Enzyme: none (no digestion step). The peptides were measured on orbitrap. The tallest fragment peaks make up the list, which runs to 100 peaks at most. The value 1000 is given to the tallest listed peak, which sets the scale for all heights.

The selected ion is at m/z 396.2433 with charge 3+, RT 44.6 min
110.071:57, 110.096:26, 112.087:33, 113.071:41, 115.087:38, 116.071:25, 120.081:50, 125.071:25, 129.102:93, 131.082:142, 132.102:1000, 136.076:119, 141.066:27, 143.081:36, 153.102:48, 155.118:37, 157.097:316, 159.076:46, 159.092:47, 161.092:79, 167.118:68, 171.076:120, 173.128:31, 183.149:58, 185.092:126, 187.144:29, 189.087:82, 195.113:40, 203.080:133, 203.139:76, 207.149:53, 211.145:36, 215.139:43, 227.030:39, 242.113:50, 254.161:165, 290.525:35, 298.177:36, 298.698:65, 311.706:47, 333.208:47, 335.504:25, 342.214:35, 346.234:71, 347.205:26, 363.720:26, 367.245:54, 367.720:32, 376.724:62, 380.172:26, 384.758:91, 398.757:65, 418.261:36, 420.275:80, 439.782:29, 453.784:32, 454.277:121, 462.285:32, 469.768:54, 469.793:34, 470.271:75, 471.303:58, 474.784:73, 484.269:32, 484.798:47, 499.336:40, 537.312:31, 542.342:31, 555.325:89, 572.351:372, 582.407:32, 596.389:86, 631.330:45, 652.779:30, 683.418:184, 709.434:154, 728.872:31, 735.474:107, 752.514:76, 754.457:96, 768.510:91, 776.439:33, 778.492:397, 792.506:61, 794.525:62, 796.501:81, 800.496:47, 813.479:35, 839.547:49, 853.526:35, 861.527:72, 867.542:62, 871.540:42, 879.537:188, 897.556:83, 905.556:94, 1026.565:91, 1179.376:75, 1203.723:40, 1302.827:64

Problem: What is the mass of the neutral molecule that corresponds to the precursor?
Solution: With 1.00728 as the proton mass, (m/z − 1.00728) × 3 = 1185.708 Da.

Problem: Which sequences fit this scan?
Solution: SPLRTKLTSAL
Match probability: 99%
Other candidates: n/a

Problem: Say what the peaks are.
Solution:
112.087: imm(R-NH3)
132.102: y1
157.097: a2
185.092: b2
203.139: y2
298.177: b3
333.208: b6-H2O++
342.214: b6++
367.245: PLR internal
398.757: b7++
454.277: b4
499.336: LRTK internal
537.312: b5-H2O
555.325: b5
596.389: PLRTK internal
683.418: b6
768.510: a7
778.492: b7-H2O
796.501: b7
871.540: y8-H2O
879.537: b8-H2O
897.556: b8